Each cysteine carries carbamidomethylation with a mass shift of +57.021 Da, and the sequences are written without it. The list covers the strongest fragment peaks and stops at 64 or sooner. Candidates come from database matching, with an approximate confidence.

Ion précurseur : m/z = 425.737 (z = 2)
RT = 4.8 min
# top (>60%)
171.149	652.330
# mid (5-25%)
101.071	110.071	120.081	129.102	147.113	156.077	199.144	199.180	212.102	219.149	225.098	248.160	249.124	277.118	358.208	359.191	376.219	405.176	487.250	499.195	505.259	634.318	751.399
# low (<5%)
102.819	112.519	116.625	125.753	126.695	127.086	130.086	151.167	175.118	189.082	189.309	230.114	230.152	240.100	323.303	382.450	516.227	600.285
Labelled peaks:
* 101.07 = imm Q
* 120.08 = imm F
* 129.10 = y1-H2O
* 130.09 = y1-NH3
* 147.11 = y1
* 171.15 = a2
* 199.14 = b2
* 212.10 = internal QT-H2O
* 230.11 = internal QT
* 230.15 = y2-H2O
* 248.16 = y2
* 249.12 = internal FE-CO
* 277.12 = internal FE
* 358.21 = y3-H2O
* 359.19 = y3-NH3
* 376.22 = y3
* 405.18 = internal FEQ
* 487.25 = y4-H2O
* 505.26 = y4
* 634.32 = y5-H2O
* 652.33 = y5
* 751.40 = y6
Potential peptides:
* VVFEQTK: firm
Mods: none
Calculated mass: 849.4596 Da
Share of listed intensity explained: 78%

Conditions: Digest: trypsin. What were the spectra measured on? Orbitrap Fusion Lumos.